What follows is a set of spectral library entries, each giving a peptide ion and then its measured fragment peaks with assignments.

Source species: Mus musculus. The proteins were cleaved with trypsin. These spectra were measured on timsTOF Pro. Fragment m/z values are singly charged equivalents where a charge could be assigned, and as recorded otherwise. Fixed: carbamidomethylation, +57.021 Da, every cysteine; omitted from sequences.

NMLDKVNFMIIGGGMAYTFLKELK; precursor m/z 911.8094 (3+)
286.151 132
298.146 161
334.136 203
359.167 266
386.191 126
430.143 133
465.992 125
481.736 495 b8++
517.333 359 y4
547.256 627 b9++
559.253 148
616.820 143
620.320 189
622.847 135
630.422 131 y5
631.413 182
647.342 146
660.357 217
689.357 198
689.386 214
699.366 125 y13-NH3++
701.361 387 b6
730.398 124
733.403 165
735.339 198
770.302 142
778.482 318
812.336 134
815.408 299 b7
848.435 513
878.533 471 y7
896.489 120
907.132 146
917.498 170
956.314 151
962.473 999 b8
963.493 225
1004.932 207
1019.378 148
1041.584 363 y8
1042.603 202
1058.530 134
1065.541 202
1076.478 121 b9-NH3
1093.511 799 b9
1095.507 238
1096.526 140
1112.631 153 y9
1113.658 201
1143.490 195
1188.629 276
1206.588 270
1206.602 620 b10
1208.606 286
1357.716 160 y12
1359.711 131
1391.665 254
1414.731 520 y13
1414.763 275
1439.719 171
1528.820 376
1562.776 128
2489.347 181
2732.415 943
Match confidence: confident, 99%